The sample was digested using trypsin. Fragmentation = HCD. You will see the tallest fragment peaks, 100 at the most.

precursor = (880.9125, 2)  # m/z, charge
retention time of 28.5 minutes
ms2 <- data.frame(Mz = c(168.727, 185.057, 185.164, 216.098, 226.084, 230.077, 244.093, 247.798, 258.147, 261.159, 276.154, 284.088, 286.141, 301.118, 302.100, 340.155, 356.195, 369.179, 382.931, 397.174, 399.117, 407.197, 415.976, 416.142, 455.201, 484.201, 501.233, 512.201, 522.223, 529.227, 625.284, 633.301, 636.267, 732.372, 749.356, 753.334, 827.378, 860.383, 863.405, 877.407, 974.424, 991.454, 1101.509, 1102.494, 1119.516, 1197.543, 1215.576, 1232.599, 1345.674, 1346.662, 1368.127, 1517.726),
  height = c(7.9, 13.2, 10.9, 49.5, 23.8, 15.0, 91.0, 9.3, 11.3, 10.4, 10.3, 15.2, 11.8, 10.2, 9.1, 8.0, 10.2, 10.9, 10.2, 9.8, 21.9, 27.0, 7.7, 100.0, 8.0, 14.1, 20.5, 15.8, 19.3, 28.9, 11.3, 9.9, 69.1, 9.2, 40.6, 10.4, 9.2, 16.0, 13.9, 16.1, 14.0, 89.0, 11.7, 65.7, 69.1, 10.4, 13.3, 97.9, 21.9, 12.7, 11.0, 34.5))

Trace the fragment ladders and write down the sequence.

The precursor at m/z 880.9125 with charge 2+ has a neutral mass of 1759.810 Da.

For the y series, read from the C-terminus and start from water plus a proton (19.018):
y2 276.154: +257.136 = a gap that could be A + W, or E + K, or R + T
y3 407.197: +131.043 = M
y4 522.223: +115.026 = D
y5 636.267: +114.044 = N
y6 749.356: +113.089 = L/I
y7 877.407: +128.051 = Q
y8 991.454: +114.047 = N
y9 1119.516: +128.062 = Q
y10 1232.599: +113.083 = L/I
y11 1345.674: +113.075 = L/I
y13 1517.726: +172.052 = a gap that could be D + G
Taking the last y ion from MH+ leaves 243.09 = a gap that could be D + Q, or E + N, or G + W

b ions read from the N-terminal end; the starting point is a proton (1.007):
b2 244.093: +243.086 = a gap that could be D + Q, or E + N, or G + W
b3 301.118: +57.025 = G
b4 416.142: +115.024 = D
b5 529.227: +113.085 = L/I

Sequence with mass gaps: [243.086]GDLLQNQLNDM[257.136]. I and L are not distinguished.

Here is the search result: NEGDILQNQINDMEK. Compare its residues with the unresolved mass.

NE weighs 243.086, for the gap of 243.086.
EK weighs 257.138, for the gap of 257.136.
Whole peptide: calculated 1759.805 Da, measured 1759.810.

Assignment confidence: very strong
Peak labels: 216.098 a2; 226.084 b2-H2O; 230.077 internal ND; 244.093 b2; 258.147 y2-H2O; 276.154 y2; 284.088 b3-NH3; 286.141 internal GDI; 301.118 b3; 302.100 internal EGD; 356.195 internal LQN; 399.117 b4-NH3; 407.197 y3; 416.142 b4; 501.233 a5; 512.201 b5-NH3; 522.223 y4; 529.227 b5; 625.284 b6-NH3; 636.267 y5; 749.356 y6; 753.334 b7-NH3; 860.383 y7-NH3; 877.407 y7; 974.424 y8-NH3; 991.454 y8; 1101.509 y9-H2O; 1102.494 y9-NH3; 1119.516 y9; 1215.576 y10-NH3; 1232.599 y10; 1345.674 y11; 1517.726 y13